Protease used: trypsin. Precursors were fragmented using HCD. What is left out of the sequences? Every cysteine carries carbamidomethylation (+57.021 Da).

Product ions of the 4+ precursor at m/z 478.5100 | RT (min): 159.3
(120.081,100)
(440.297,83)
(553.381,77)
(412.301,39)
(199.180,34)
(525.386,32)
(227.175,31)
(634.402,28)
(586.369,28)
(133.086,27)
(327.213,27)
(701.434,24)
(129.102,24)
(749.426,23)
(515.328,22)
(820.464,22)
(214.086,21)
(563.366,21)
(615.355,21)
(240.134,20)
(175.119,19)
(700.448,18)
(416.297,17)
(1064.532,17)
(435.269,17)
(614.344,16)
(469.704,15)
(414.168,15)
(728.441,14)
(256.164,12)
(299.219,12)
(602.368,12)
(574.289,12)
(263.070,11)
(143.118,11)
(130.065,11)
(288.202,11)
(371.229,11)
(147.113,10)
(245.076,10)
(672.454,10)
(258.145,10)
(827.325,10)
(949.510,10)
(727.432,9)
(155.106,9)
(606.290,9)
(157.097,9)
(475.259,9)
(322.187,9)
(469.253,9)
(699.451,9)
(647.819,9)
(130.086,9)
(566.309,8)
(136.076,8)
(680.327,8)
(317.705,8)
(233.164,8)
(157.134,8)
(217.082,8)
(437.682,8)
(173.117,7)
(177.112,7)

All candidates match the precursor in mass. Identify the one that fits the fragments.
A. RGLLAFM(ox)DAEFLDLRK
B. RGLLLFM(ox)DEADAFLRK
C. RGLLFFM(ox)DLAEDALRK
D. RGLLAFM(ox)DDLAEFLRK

The peptide is RGLLLFM(ox)DEADAFLRK (B). b and y ion matches: 4 for A, 15 for B, 5 for C and 5 for D.

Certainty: 90%
Interpreted peaks: 120.081 [imm(F)]; 129.102 [y(1)-H2O]; 130.086 [y(1)-NH3]; 147.113 [y(1)]; 155.106 [b(3)-H2O(2+)]; 199.180 [internal-LL-CO]; 217.082 [internal-DE-CO]; 227.175 [internal-LL]; 245.076 [internal-DE]; 263.070 [internal-M(ox)D]; 299.219 [a(3)]; 317.705 [y(5)(2+)]; 327.213 [b(3)]; 412.301 [a(4)]; 416.297 [y(3)]; 440.297 [b(4)]; 475.259 [y(8)(2+)]; 525.386 [a(5)]; 553.381 [b(5)]; 563.366 [y(4)]; 574.289 [y(10)-CH4SO(2+)]; 606.290 [y(10)(2+)]; 634.402 [y(5)]; 672.454 [a(6)]; 700.448 [b(6)]; 749.426 [y(6)]; 820.464 [y(7)]; 949.510 [y(8)]; 1064.532 [y(9)]